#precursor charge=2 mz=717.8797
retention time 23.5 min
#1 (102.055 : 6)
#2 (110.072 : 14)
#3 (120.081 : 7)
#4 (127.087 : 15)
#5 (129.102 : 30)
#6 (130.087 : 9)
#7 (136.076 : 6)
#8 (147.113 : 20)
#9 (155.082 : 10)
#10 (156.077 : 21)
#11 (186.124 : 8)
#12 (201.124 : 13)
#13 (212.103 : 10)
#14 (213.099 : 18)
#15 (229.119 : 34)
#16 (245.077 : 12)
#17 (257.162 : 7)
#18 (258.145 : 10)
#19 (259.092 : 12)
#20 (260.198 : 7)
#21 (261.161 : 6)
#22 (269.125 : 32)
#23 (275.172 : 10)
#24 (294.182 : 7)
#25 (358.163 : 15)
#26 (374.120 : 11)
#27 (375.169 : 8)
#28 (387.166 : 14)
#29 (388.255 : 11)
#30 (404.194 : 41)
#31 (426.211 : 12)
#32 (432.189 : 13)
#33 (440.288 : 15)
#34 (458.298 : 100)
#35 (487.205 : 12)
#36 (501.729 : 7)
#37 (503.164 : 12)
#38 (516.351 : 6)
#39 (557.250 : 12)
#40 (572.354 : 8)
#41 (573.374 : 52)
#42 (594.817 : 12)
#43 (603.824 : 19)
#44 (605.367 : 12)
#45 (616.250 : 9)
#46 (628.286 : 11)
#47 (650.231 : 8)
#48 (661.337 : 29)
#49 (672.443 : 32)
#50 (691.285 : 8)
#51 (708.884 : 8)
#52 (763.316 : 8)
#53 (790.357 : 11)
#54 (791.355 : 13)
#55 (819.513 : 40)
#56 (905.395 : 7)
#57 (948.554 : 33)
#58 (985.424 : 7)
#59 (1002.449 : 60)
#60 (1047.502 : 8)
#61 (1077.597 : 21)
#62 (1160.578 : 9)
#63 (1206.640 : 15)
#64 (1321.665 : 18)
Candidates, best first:
  IDEEEFVGKIQK (prob. 0.99)
Monoisotopic mass: 1433.7402 Da; Precursor error: +3.2 ppm; Matched intensity: 51%; Protein: Large ribosomal subunit protein uL10 (rpl10, Q6M0L1); Protein's organism: Methanococcus maripaludis; Residues whose order the peaks leave open: none
Annotated peaks: 102.055: imm E, 120.081: imm F, 129.102: y1-H2O, 130.087: y1-NH3, 147.113: y1, 186.124: GK internal, 201.124: a2, 229.119: b2, 245.077: DE internal, 257.162: y2-H2O, 258.145: y2-NH3, 259.092: EE internal, 275.172: y2, 358.163: b3, 374.120: DEE internal, 388.255: y3, 487.205: b4, 503.164: DEEE internal, 516.351: y4, 573.374: y5, 594.817: y10-H2O^2+, 603.824: y10^2+, 616.250: b5, 661.337: y11^2+, 672.443: y6, 763.316: b6, 819.513: y7, 948.554: y8, 1047.502: b9, 1077.597: y9, 1160.578: b10, 1206.640: y10, 1321.665: y11

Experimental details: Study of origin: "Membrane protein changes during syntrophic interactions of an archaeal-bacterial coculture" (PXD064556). Species in the dataset: Nitratidesulfovibrio vulgaris str. Hildenborough and Methanococcus maripaludis S2. Recorded for this sample: treatment: monoculture; material: whole cells; medium: CCMA medium, anaerobic, 37 °C; time: stationary phase. The digesting enzyme was trypsin. Instrument and fragmentation method: Orbitrap Exploris 480, HCD.